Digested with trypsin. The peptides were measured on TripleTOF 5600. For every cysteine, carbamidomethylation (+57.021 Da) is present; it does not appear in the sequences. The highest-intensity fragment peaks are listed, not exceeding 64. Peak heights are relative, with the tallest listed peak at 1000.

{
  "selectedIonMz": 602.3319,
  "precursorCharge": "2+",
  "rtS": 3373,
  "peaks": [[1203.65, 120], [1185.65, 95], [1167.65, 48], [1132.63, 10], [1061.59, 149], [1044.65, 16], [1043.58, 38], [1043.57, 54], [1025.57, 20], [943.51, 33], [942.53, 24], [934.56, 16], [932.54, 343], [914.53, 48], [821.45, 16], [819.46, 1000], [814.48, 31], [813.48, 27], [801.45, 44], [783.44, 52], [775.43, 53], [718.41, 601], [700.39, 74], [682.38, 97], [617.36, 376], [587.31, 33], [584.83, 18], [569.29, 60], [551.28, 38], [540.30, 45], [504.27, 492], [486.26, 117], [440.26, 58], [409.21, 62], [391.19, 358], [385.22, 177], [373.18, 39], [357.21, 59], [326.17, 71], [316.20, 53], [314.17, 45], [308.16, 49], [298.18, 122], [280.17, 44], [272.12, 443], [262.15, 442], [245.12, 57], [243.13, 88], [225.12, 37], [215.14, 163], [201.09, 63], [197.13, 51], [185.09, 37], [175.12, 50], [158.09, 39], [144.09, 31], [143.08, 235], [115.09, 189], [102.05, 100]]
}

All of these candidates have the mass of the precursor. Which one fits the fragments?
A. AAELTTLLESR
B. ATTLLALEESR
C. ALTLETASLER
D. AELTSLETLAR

AAELTTLLESR (A). Counting the matched b and y ions gives 18 for A, 6 for B, 4 for C and 4 for D.

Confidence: 99%
Fragment assignments: 819.46 y7; 718.41 y6; 504.27 y4; 272.12 b3; 262.15 y2; 617.36 y5; 391.19 y3; 932.54 y8; 143.08 b2; 115.09 a2; 385.22 b4; 215.14 internal LT; 1061.59 y9; 1203.65 prec; 486.26 b5; 102.05 Imm-E; 682.38 b7-H2O; 243.13 internal EL; 700.39 b7; 201.09 internal AE; 569.29 b6-H2O; 357.21 a4; 245.12 y2-NH3; 1043.57 y9-H2O; 197.13 internal LT-H2O; 175.12 y1; 914.53 y8-H2O; 314.17 internal AEL; 801.45 y7-H2O; 158.09 y1-NH3; 373.18 y3-H2O; 225.12 internal EL-H2O; 587.31 b6; 813.48 b8; 942.53 b9; 1132.63 y10